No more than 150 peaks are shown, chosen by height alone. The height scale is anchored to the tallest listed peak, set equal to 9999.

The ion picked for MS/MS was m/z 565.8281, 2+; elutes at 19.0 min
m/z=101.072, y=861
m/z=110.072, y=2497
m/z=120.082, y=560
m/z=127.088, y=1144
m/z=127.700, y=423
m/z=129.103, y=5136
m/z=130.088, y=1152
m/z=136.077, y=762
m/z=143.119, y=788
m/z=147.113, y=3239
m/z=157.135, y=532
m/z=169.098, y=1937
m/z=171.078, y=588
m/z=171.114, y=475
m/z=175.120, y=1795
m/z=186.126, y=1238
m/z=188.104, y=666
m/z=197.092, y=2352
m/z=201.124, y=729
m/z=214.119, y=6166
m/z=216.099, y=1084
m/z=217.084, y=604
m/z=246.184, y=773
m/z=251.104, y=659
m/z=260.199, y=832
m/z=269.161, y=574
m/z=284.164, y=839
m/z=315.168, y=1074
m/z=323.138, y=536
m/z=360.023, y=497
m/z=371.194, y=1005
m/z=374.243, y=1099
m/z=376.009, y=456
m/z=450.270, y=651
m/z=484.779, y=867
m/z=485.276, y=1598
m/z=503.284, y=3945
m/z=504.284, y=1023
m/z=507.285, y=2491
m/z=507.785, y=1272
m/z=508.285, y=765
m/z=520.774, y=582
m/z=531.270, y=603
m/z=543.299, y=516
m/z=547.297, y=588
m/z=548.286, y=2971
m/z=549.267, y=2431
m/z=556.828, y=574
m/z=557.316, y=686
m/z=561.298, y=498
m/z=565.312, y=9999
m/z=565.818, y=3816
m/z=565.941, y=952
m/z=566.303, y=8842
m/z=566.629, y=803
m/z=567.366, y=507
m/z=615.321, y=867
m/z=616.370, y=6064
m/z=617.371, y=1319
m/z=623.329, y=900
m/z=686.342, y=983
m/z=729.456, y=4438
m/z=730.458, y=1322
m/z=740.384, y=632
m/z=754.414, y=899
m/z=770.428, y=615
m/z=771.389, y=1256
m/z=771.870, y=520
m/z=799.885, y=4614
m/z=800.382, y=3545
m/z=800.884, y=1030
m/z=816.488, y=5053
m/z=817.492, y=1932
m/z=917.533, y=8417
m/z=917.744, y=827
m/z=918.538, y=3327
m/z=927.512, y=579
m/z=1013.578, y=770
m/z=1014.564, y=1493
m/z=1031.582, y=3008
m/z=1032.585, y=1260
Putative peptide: VNTSLIEQVK
Probability: 99%
Could also be: none in contention
Molecular formula: C49H87N13O17 | Calculated monoisotopic mass: 1129.6343 Da | Matched intensity: 54% | Bond coverage: 9 of 9 | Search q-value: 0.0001 | Protein: Hydrogenase assembly chaperone, conserved site (DEACI_0830, A0A8S0W1Z8) | Organism: Acididesulfobacillus acetoxydans | Residues whose order the peaks leave open: none
Marked peaks: 917.53 y8, 214.12 b2, 616.37 y5, 129.10 y1-H2O, 816.49 y7, 729.46 y6, 503.28 y4, 918.54 y8 iso1, 147.11 y1, 1031.58 y9, 507.29 y9-H2O(2+), 197.09 b2-NH3, 817.49 y7 iso1, 485.28 y4-H2O, 1014.56 y9-NH3, 730.46 y6 iso1, 617.37 y5 iso1, 507.79 y9-H2O(2+) iso1, 1032.59 y9 iso1, 186.13 a2, 130.09 y1-NH3, 374.24 y3, 216.10 int NT, 315.17 b3, 504.28 y4 iso1, 371.19 int IEQ, 101.07 imm. Q, 246.18 y2, 1013.58 y9-H2O, 508.29 y9-H2O(2+) iso2, 201.12 int SL, 557.32 p-NH3(2+), 188.10 int NT-CO, 450.27 y8-H2O(2+), 740.38 b7-NH3, 556.83 p-H2O(2+)

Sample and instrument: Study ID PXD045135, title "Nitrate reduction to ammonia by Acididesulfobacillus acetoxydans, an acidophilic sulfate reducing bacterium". Source species: Acididesulfobacillus acetoxydans. Recorded for this sample: strain: DSM 29876; material: cells; medium: anoxic basal medium with glycerol and yeast extract; time: mid-exponential phase; treatment: nitrate as electron acceptor (20 mM nitrate). The digesting enzyme was trypsin. Instrument: Orbitrap Exploris 480, HCD.